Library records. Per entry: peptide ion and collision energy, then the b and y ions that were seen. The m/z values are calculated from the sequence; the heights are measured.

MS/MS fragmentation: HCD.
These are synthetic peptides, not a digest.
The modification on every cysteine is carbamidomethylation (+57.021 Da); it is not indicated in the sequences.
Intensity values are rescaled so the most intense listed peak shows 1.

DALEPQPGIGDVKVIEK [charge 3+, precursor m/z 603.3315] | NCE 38
187.071 (1.000) [b2]
1154.678 (0.813) [y11]
577.843 (0.621) [y11^2]
300.155 (0.516) [b3]
887.520 (0.306) [y8]
147.113 (0.248) [y1]
715.471 (0.188) [y6]
276.155 (0.180) [y2]
616.403 (0.168) [y5]
488.308 (0.161) [y4]
389.239 (0.143) [y3]
1057.625 (0.123) [y10]
529.316 (0.070) [y10^2]
429.198 (0.066) [b4]
1000.604 (0.062) [y9]
358.239 (0.054) [y6^2]
830.498 (0.053) [y7]
444.263 (0.051) [y8^2]
690.398 (0.047) [y13^2]
500.806 (0.041) [y9^2]

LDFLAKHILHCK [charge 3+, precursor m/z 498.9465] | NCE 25
633.861 (1.000) [y10^2]
691.374 (0.944) [y11^2]
560.326 (0.254) [y9^2]
229.118 (0.237) [b2]
503.784 (0.214) [y8^2]
557.286 (0.112) [y4]
807.429 (0.094) [y6]
444.202 (0.082) [y3]
376.187 (0.077) [b3]
307.143 (0.065) [y2]
468.266 (0.057) [y7^2]
670.370 (0.053) [y5]
404.218 (0.041) [y6^2]
335.689 (0.036) [y5^2]
469.777 (0.033) [b8^2]
825.462 (0.027) [b7]
413.235 (0.023) [b7^2]
674.863 (0.021) [b11^2]
938.546 (0.021) [b8]
1006.561 (0.017) [y8]
594.848 (0.017) [b10^2]
147.113 (0.016) [y1]
935.524 (0.013) [y7]
489.271 (0.011) [b4]
526.319 (0.010) [b9^2]
279.147 (0.010) [y4^2]
688.403 (0.003) [b6]

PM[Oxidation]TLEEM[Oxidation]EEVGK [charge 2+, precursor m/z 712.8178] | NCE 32
245.095 (1.000) [b2]
204.134 (0.753) [y2]
1180.540 (0.593) [y10]
966.408 (0.404) [y8]
303.203 (0.402) [y3]
346.143 (0.371) [b3]
1079.493 (0.291) [y9]
837.366 (0.259) [y7]
432.245 (0.173) [y4]
588.270 (0.170) [b5]
147.113 (0.163) [y1]
459.227 (0.139) [b4]
1122.433 (0.134) [b9]
717.312 (0.130) [b6]
561.288 (0.123) [y5]
708.323 (0.123) [y6]
993.390 (0.112) [b8]
1327.576 (0.089) [y11]
864.348 (0.060) [b7]
1221.501 (0.044) [b10]
540.250 (0.012) [y9^2]

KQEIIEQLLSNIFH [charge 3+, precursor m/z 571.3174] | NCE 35
156.077 (1.000) [y1]
617.304 (0.174) [y5]
303.145 (0.163) [y2]
730.388 (0.151) [y6]
869.473 (0.132) [b7]
612.372 (0.114) [b5]
741.414 (0.110) [b6]
499.287 (0.082) [b4]
982.557 (0.060) [b8]
843.472 (0.059) [y7]
416.229 (0.049) [y3]

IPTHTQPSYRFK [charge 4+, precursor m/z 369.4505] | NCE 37
797.430 (1.000) [y6]
700.378 (0.778) [y5]
613.346 (0.375) [y4]
1026.537 (0.179) [y8]
147.113 (0.163) [y1]
450.282 (0.132) [y3]
294.181 (0.115) [y2]
925.489 (0.090) [y7]
399.219 (0.071) [y6^2]
422.219 (0.022) [y10^3]

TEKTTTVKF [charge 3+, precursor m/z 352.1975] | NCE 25
294.181 (1.000) [y2]
494.297 (0.592) [y4]
477.269 (0.576) [y8^2]
393.250 (0.524) [y3]
412.747 (0.523) [y7^2]
166.086 (0.440) [y1]
696.393 (0.375) [y6]
231.098 (0.222) [b2]
595.345 (0.214) [y5]
460.240 (0.143) [b4]
247.652 (0.135) [y4^2]
359.193 (0.117) [b3]
561.288 (0.103) [b5]
445.253 (0.098) [b8^2]
662.336 (0.038) [b6]
281.148 (0.038) [b5^2]
230.624 (0.037) [b4^2]
197.128 (0.033) [y3^2]
761.404 (0.024) [b7]
298.176 (0.016) [y5^2]

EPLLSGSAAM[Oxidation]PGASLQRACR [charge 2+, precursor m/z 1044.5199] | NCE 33
979.999 (1.000) [y19^2]
175.119 (0.347) [y1]
1115.574 (0.265) [y10]
406.187 (0.222) [y3]
453.271 (0.169) [b4]
340.187 (0.081) [b3]
558.291 (0.078) [y10^2]
227.103 (0.075) [b2]
931.472 (0.074) [y18^2]
684.356 (0.064) [b7]
818.388 (0.060) [y16^2]
597.324 (0.051) [b6]
335.150 (0.050) [y2]
562.288 (0.046) [y4]

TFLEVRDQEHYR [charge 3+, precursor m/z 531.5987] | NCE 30
672.836 (1.000) [y10^2]
616.294 (0.268) [y9^2]
551.773 (0.170) [y8^2]
249.123 (0.133) [b2]
746.371 (0.123) [y11^2]
475.241 (0.038) [y3]
732.342 (0.028) [y5]
175.119 (0.025) [y1]
338.182 (0.008) [y2]

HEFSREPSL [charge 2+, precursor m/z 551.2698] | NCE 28
835.431 (1.000) [y7]
964.473 (0.755) [y8]
267.109 (0.570) [b2]
110.071 (0.482) [imm(H)]
485.723 (0.237) [b8^2]
688.362 (0.148) [y6]
316.187 (0.129) [y3]
786.353 (0.069) [b6]
414.177 (0.063) [b3]
132.102 (0.029) [y1]